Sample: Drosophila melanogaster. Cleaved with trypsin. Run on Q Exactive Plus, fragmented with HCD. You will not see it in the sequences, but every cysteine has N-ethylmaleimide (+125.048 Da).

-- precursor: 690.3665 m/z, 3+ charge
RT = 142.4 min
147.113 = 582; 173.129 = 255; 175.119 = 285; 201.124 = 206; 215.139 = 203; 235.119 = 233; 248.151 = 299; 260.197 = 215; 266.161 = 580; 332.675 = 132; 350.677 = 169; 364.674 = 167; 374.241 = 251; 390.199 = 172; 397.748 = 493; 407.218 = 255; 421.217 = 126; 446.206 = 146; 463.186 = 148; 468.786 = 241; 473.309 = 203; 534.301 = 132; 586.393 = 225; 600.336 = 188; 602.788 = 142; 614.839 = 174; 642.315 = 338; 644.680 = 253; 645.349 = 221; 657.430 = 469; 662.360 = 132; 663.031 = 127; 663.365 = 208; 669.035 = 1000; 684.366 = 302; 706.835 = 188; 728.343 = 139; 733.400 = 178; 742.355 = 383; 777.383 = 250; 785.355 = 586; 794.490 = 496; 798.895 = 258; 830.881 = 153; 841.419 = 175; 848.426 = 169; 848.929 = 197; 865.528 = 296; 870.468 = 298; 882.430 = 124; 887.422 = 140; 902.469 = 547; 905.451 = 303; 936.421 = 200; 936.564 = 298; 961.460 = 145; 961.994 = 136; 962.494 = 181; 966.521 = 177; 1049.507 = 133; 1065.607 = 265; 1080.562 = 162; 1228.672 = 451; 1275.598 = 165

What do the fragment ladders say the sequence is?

Precursor at m/z 690.3665 and 3+, hence neutral mass 2068.078 Da.

In the y series, reading runs from the C-terminus and begins at water plus a proton (19.018):
y1 147.113: +128.095 = K
y2 260.197: +113.084 = L/I
y3 374.241: +114.044 = N
y4 473.309: +99.068 = V
y5 586.393: +113.084 = L/I
y6 657.430: +71.037 = A
y7 794.490: +137.060 = H
y8 865.528: +71.038 = A
y9 936.564: +71.036 = A
y10 1065.607: +129.043 = E
y11 1228.672: +163.065 = Y
Difference between MH+ and the last y ion: 840.41 = a gap, left open

Stepping through the b ions from the N-terminus, beginning from a proton (1.007):
b2 266.161: +265.154 = maybe H + K; order not shown
b(n) 728.343: +462.182 = a gap, left open
b(n) 841.419: +113.076 = L/I
b(n) 1275.598: +434.179 = a gap, left open

That gives [265.154][462.182]LYEAAHALVNLK; these steps do not settle the rest. L = Leu or Ile.

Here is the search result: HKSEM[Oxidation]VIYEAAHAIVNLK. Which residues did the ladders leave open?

265.154 = HK (calculated 265.154)
462.182 = SEM[Oxidation]V (calculated 462.178)
Peptide mass: 2068.078 Da (calculated).

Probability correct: 99%
Assigned peaks:
p-CH4SO^3	669.035
y1	147.113
b2	266.161
y16^2	902.469
y7	794.490
y7^2	397.748
y6	657.430
y11	1228.672
b13^2	742.355
b16^2	905.451
p-H2O^3	684.366
b2-H2O	248.151
y9	936.564
y16-CH4SO^2	870.468
y8	865.528
y10	1065.607
b14^2	798.895
y17^3	644.680
y3	374.241
y9^2	468.786
y5	586.393
y2	260.197
y4	473.309
b15^2 M+1	848.929
b12^2	706.835
b17^2 M+1	962.494
y17^2	966.521
b7	841.419
y11^2	614.839
b15^2	848.426
b6^2	364.674
b11	1275.598
internal SEM[Oxidation]V	463.186
b10^2	602.788
b6	728.343
b17^2	961.994
b7^2	421.217